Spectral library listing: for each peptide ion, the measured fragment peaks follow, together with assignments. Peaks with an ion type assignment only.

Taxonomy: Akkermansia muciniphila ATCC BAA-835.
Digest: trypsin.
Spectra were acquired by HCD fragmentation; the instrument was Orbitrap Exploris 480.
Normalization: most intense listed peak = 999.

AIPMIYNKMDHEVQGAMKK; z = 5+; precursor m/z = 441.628
> (101.071; 108) (Q immonium)
> (102.055; 117) (E immonium)
> (104.053; 197) (M immonium)
> (110.071; 101) (H immonium)
> (129.102; 674) (y_1-H2O)
> (130.086; 114) (y_1-NH3)
> (136.076; 158) (Y immonium)
> (147.113; 176) (y_1)
> (157.133; 999) (a_2)
> (185.128; 229) (b_2)
> (275.207; 84) (y_2)
> (323.172; 74) (y_6-NH3++)
> (342.184; 148) (int. IPM)
> (404.803; 143) (y_17^5)
> (405.002; 106) (y_17^5 isotope)
> (406.254; 83) (y_3)
> (505.252; 75) (int. PMIY)
> (505.752; 159) (y_9-NH3++)
> (514.270; 65) (y_9++)
> (534.308; 310) (y_5)
> (560.271; 61) (y_14+++)
> (597.965; 89) (y_15+++)
> (637.305; 111) (y_11++)
> (641.648; 65) (y_16+++)
> (645.333; 138) (y_6-NH3)
> (662.366; 140) (y_6)
> (758.377; 65) (y_13++)
> (761.442; 79) (y_7)
> (839.908; 103) (y_14++)
Estimated probability: 0.99